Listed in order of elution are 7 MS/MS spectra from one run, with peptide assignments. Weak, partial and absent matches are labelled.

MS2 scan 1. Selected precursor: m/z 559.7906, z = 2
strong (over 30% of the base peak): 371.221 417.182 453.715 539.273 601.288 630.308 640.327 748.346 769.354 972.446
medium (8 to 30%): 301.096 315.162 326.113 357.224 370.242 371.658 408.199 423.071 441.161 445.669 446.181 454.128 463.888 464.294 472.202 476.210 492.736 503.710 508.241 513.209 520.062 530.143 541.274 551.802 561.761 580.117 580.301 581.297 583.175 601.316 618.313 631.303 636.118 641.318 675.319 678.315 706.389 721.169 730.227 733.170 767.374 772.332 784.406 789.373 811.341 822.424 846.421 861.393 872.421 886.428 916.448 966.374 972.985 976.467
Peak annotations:
y(8)^2	453.72
y(5)	539.27
b(5)	580.30
y(6)	640.33
y(7)	769.35
b(7)	784.41
Proposed peptide: VLHETGFSTK (confidence 0.60)
Measured neutral mass: 1117.567 Da

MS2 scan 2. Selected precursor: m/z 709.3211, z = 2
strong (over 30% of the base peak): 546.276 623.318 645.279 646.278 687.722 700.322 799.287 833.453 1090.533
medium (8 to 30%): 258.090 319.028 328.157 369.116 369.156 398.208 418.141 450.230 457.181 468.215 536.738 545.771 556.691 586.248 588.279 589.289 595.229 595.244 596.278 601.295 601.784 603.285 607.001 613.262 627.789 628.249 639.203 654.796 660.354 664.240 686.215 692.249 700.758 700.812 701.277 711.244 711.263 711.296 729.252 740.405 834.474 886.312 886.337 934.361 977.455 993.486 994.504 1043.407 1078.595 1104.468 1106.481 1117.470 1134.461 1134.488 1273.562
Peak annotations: -
Proposed peptide: no reliable match
Measured neutral mass: 1416.628 Da

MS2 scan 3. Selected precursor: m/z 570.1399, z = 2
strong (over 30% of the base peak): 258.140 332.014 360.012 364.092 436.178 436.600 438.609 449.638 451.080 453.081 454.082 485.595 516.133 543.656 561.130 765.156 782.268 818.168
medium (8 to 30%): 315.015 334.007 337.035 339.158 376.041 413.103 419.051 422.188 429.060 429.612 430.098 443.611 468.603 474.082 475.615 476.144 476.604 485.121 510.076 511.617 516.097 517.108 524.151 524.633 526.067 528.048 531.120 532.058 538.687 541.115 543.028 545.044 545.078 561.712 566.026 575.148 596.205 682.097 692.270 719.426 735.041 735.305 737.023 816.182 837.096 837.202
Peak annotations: -
Proposed peptide: no reliable match
Measured neutral mass: 1138.265 Da

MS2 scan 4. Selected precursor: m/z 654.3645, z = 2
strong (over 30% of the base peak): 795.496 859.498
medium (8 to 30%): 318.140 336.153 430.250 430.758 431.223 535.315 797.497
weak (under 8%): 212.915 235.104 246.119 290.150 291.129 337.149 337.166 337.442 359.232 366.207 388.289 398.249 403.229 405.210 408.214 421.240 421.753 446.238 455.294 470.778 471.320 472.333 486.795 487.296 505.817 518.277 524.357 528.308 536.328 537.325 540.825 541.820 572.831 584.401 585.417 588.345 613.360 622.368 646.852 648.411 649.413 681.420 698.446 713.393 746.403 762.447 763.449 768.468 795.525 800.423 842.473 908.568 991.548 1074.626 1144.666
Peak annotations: -
Proposed peptide: unassigned
Measured neutral mass: 1306.714 Da

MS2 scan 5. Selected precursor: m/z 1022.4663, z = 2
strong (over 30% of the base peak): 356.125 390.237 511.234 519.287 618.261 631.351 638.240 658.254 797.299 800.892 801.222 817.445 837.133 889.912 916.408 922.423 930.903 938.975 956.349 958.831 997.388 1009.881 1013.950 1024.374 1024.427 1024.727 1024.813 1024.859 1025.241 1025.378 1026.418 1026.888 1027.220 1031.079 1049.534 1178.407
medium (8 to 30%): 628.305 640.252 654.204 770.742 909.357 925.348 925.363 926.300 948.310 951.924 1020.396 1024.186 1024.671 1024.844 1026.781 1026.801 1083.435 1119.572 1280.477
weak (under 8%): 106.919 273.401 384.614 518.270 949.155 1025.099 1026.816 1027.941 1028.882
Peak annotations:
y(4)	518.27
y(5)	631.35
b(8)	797.30
y(15)^2	800.89
y(18)^2	922.42
b(9)	925.36
prec-17^2	1013.95
b(11)	1083.44
y(11)	1119.57
Proposed peptide: AEAGDSHEQASGSSVLELEK (confidence 0.55)
Measured neutral mass: 2042.918 Da

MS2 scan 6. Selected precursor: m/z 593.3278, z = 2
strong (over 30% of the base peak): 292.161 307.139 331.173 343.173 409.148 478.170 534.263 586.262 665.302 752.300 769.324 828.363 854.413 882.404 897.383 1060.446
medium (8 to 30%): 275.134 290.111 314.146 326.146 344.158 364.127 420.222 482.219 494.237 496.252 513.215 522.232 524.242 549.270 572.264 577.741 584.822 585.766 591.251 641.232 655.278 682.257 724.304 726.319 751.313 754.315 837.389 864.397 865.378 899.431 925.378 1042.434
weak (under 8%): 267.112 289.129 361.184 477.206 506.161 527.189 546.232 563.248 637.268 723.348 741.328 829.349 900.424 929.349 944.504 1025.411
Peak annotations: -
Proposed peptide: no reliable match
Measured neutral mass: 1184.641 Da

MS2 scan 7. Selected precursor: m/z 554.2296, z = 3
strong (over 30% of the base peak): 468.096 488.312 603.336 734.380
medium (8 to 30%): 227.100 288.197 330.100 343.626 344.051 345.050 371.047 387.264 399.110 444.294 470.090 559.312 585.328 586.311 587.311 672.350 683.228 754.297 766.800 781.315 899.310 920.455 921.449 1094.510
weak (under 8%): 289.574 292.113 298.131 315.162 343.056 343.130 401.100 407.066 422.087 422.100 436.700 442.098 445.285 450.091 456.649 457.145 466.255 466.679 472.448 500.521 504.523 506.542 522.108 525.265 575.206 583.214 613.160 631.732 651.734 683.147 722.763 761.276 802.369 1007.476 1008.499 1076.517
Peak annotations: -
Proposed peptide: unidentified
Measured neutral mass: 1659.667 Da

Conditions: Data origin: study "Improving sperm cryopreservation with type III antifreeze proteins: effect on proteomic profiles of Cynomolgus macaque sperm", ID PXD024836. Sample details: organism: Macaca fascicularis; material: sperm. Proteins were proteolysed with trypsin. The experiment used timsTOF Pro as its mass spectrometer.